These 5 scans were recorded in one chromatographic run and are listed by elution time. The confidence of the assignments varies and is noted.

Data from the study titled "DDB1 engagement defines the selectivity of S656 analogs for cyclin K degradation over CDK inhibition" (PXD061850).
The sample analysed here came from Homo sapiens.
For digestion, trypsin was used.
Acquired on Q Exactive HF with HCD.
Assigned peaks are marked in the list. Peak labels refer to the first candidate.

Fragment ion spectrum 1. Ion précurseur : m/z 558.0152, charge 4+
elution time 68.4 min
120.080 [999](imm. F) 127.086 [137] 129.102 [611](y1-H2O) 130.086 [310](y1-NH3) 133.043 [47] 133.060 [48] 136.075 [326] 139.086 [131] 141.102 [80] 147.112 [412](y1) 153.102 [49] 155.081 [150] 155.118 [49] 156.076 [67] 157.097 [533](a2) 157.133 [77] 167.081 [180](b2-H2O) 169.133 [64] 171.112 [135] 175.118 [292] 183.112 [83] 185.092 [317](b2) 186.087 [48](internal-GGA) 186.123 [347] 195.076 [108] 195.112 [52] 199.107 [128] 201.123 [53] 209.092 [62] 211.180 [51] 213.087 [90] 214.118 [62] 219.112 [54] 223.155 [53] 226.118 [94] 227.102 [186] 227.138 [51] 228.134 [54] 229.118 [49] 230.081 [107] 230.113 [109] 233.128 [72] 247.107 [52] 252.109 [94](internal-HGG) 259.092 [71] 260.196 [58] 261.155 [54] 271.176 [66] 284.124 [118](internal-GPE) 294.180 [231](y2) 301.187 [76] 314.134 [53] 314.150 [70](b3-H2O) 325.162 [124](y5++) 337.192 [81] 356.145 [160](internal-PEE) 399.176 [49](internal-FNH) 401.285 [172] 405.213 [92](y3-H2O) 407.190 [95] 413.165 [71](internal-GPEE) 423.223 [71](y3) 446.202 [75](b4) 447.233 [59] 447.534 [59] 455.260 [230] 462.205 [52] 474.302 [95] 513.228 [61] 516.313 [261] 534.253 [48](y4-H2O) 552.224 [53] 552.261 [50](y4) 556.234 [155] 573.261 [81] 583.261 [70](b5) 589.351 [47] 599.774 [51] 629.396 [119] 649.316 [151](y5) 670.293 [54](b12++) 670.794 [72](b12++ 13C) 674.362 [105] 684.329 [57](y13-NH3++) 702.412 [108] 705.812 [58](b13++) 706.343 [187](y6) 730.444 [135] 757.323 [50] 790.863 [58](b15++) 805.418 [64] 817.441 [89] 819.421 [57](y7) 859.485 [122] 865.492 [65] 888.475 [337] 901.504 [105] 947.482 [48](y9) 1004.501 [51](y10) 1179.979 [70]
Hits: {"[+26.0157]-ASFNHFDKDHGGALGPEEFK": "90%"}

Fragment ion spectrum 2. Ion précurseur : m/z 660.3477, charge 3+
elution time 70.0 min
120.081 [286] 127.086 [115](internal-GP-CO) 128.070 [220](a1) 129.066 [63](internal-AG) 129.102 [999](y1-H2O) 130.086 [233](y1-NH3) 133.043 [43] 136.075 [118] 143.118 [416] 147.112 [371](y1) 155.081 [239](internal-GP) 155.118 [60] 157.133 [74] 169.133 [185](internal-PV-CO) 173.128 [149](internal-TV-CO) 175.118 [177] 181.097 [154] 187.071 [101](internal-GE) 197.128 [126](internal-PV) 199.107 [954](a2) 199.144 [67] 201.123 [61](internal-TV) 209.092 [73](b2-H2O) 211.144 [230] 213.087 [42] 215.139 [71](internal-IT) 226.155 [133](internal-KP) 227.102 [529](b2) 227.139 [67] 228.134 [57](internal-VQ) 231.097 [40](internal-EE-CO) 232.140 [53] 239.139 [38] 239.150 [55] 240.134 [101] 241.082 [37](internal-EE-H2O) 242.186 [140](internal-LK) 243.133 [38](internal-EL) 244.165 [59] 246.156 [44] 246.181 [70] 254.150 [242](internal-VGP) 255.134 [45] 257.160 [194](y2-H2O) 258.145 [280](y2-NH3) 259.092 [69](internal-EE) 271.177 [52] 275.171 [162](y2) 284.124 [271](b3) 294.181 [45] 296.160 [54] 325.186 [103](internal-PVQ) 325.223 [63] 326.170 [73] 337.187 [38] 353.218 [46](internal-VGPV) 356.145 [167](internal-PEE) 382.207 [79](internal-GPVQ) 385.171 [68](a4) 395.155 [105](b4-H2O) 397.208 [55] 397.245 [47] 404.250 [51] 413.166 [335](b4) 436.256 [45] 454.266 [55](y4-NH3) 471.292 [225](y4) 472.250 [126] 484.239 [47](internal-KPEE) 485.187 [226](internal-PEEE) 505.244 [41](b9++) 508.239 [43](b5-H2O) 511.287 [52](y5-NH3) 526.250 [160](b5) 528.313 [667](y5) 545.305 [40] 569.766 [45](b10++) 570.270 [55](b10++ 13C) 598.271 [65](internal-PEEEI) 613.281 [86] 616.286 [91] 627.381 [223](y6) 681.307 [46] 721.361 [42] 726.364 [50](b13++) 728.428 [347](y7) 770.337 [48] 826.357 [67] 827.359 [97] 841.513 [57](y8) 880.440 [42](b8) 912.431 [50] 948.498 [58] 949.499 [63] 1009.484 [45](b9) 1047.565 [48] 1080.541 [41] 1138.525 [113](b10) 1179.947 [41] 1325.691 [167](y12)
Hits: {"[+26.0157]-EAGELKPEEEITVGPVQK": "85%", "another sequence or form": "15%"}

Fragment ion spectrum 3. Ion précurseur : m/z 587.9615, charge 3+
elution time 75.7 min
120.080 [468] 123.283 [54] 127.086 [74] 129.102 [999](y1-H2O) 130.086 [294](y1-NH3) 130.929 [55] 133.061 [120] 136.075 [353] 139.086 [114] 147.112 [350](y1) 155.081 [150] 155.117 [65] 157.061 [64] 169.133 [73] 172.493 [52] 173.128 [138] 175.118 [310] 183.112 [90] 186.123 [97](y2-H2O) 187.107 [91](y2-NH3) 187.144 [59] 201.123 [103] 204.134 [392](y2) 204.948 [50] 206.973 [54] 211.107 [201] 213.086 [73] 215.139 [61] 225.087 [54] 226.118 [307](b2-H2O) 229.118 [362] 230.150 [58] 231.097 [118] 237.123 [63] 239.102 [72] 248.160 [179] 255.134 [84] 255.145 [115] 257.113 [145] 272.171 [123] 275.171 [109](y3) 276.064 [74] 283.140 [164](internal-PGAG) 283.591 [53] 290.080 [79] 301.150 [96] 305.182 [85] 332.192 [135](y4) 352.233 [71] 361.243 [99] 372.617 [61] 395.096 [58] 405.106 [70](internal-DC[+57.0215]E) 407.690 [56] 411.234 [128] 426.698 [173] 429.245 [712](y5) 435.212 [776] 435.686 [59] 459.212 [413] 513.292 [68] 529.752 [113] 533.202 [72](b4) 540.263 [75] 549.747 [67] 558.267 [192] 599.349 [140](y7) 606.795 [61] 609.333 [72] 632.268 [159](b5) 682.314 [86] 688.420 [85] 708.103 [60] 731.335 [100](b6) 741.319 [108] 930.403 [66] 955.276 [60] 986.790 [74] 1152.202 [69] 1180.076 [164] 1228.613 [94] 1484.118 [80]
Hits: {"KDC[+57.0215]EVVM[+57.0215]MIGLPGAGK": "35%", "KDC[+57.0215]EVVMM[+57.0215]IGLPGAGK": "35%", "another sequence or form": "30%"}

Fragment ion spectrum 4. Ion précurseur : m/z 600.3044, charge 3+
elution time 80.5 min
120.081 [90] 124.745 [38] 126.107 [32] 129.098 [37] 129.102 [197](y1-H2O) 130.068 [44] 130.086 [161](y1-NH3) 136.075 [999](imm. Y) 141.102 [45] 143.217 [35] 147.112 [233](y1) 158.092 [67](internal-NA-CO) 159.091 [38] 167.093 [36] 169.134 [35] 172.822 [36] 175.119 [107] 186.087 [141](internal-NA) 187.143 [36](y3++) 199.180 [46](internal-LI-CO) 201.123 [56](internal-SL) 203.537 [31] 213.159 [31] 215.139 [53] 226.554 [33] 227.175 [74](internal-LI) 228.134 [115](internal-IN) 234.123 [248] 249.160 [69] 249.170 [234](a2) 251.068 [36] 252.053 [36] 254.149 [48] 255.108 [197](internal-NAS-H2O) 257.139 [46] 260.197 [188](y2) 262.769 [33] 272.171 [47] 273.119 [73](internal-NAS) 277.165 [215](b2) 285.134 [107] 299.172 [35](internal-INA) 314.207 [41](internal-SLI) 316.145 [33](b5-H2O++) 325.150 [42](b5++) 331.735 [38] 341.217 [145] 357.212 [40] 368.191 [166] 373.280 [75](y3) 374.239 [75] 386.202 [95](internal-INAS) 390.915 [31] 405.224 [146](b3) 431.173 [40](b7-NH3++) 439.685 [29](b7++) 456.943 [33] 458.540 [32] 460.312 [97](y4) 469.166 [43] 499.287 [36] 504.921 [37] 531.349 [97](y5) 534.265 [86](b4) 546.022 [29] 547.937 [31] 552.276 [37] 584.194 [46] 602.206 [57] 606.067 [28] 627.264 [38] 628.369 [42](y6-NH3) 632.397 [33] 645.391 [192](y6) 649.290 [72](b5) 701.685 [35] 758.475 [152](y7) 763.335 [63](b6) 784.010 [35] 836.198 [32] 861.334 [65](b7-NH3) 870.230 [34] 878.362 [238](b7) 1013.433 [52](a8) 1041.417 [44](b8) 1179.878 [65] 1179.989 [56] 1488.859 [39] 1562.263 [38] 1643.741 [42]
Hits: {"[+26.0157]-LHQEDNDYINASLIK": "85%", "another sequence or form": "15%"}

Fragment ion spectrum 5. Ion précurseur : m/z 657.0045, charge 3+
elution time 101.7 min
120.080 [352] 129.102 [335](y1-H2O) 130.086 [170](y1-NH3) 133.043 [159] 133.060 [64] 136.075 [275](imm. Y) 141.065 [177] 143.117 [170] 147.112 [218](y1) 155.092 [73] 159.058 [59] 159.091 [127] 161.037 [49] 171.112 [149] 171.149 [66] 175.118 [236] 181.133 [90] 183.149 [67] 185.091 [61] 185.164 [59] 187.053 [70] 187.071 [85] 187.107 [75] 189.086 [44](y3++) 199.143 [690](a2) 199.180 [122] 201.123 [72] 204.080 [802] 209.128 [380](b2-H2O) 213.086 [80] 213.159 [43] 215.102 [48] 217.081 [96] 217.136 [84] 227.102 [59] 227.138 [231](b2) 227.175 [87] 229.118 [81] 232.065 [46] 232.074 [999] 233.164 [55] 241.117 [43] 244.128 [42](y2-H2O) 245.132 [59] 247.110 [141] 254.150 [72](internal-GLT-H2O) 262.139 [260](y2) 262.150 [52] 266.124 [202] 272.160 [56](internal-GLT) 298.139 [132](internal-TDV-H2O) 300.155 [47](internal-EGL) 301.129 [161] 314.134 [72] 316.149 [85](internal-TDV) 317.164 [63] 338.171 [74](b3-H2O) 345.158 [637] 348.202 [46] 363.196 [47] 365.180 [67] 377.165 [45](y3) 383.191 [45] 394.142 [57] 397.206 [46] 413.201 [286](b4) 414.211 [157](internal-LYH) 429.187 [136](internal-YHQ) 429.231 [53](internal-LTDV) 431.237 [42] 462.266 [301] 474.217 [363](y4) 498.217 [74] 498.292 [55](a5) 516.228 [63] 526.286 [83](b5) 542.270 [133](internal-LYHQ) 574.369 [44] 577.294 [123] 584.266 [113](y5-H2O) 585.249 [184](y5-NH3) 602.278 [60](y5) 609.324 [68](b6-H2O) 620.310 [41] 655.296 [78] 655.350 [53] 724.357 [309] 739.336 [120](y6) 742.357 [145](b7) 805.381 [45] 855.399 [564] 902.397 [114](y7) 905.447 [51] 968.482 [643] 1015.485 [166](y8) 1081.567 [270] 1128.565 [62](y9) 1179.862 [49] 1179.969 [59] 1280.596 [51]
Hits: {"[+26.0157]-VTEGLTDVILYHQPDDK": "90%"}